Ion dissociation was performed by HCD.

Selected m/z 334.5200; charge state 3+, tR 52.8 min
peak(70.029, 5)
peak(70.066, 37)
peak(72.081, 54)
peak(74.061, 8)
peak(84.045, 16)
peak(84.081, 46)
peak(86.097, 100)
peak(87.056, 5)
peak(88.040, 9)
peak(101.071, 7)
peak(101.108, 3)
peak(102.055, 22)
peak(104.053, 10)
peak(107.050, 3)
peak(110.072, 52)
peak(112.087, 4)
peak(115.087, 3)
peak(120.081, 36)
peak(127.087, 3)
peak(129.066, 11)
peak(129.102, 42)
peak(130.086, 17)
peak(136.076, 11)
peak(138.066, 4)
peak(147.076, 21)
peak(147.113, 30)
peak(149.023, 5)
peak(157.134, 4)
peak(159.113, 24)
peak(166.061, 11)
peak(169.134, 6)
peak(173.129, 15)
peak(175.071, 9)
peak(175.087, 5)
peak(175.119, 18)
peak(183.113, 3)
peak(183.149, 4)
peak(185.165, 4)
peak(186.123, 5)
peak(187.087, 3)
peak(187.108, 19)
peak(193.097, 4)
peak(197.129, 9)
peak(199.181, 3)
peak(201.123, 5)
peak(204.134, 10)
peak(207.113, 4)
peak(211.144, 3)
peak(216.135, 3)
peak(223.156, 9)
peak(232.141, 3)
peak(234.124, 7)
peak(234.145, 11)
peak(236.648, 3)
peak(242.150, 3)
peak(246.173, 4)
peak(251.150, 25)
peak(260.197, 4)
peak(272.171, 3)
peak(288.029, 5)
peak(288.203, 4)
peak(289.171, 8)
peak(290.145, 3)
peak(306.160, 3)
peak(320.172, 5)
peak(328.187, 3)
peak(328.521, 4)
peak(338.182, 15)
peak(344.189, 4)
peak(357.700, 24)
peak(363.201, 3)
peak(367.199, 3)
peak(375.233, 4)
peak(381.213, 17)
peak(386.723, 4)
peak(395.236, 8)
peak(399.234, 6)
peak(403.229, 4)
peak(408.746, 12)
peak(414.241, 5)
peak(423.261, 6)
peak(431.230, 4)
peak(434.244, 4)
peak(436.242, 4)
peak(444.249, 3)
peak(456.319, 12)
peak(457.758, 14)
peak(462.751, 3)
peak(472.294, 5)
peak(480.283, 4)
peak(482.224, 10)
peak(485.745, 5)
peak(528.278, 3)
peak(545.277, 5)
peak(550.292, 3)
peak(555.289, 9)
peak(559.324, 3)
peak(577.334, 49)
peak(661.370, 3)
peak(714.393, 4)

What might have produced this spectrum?
1. SSLHPVFSK (0.99)

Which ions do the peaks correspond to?
y1 +K = 147.11; y1(2+) = 74.06; y2 +S = 234.15; y3 +F = 381.21; y4 +V = 480.28; y5 +P = 577.33; y5(2+) = 289.17; y6 +H = 714.39; y6(2+) = 357.70; y7(2+) +L = 414.24; y8(2+) +S = 457.76; b2 +SS = 175.07; y1-H2O = 129.10; y1-NH3 = 130.09; y2-H2O = 216.14; y3-H2O = 363.20; y5-H2O = 559.32; a2 = 147.08; int. PV-CO = 169.13; int. SL-CO = 173.13; int. SL-H2O = 183.11; int. PV = 197.13; int. SL = 201.12; int. LH-CO = 223.16; int. LH = 251.15; int. SLH-H2O = 320.17; int. SLH = 338.18; int. PVFS = 431.23; imm(P) = 70.07; imm(V) = 72.08; imm(K-NH3) = 84.08; imm(L/I) = 86.10; imm(K) = 101.11; imm(H) = 110.07; imm(F) = 120.08

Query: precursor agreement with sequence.
The calculated m/z is 334.5187, so the error is +4.0 ppm.

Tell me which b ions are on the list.
b2.

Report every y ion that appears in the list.
y1, y2, y3, y4, y5, y6, y7 and y8.